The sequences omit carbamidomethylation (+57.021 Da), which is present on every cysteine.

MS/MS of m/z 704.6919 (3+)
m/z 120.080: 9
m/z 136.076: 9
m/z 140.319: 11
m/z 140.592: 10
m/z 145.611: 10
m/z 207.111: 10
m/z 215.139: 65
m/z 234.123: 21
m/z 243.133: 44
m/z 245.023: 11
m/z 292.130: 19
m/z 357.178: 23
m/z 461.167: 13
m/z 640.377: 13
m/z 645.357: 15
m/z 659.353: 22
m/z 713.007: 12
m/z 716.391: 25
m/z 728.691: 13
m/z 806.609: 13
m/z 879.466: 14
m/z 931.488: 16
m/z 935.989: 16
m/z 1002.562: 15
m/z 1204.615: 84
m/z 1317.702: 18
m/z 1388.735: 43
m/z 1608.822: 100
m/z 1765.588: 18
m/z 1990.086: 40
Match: LENFGYALSDASKAIELDR
Assignment confidence: near certain, 99%
Modified residues: none
Chemical formula: C93H146N24O32
Precursor error: +0.2 ppm
Cleavages seen: 9 of 18
Neutral mass: 2111.054 Da
Fragment ions:
m/z 120.080: 9 [F immonium]
m/z 136.076: 9 [Y immonium]
m/z 140.319: 11 [n/a]
m/z 140.592: 10 [n/a]
m/z 145.611: 10 [n/a]
m/z 207.111: 10 [n/a]
m/z 215.139: 65 [a2]
m/z 234.123: 21 [n/a]
m/z 243.133: 44 [b2]
m/z 245.023: 11 [n/a]
m/z 292.130: 19 [int(GYA)]
m/z 357.178: 23 [b3]
m/z 461.167: 13 [n/a]
m/z 640.377: 13 [n/a]
m/z 645.357: 15 [y5]
m/z 659.353: 22 [y12++]
m/z 713.007: 12 [n/a]
m/z 716.391: 25 [y6]
m/z 728.691: 13 [n/a]
m/z 806.609: 13 [n/a]
m/z 879.466: 14 [n/a]
m/z 931.488: 16 [n/a]
m/z 935.989: 16 [n/a]
m/z 1002.562: 15 [y9]
m/z 1204.615: 84 [y11]
m/z 1317.702: 18 [y12]
m/z 1388.735: 43 [y13]
m/z 1608.822: 100 [y15]
m/z 1765.588: 18 [n/a]
m/z 1990.086: 40 [n/a]

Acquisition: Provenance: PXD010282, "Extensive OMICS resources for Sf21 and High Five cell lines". The study covers Spodoptera frugiperda and Trichoplusia ni. Experimental condition: strain: High Five; material: cells; extract: tryptic peptides, high pH reversed-phase prefractionated; method: MaxQuant Andromeda peak list, HCD FTMS. Peptides were generated by digestion with trypsin. Where isotope peaks gave a fragment's charge, it was converted to its singly charged m/z.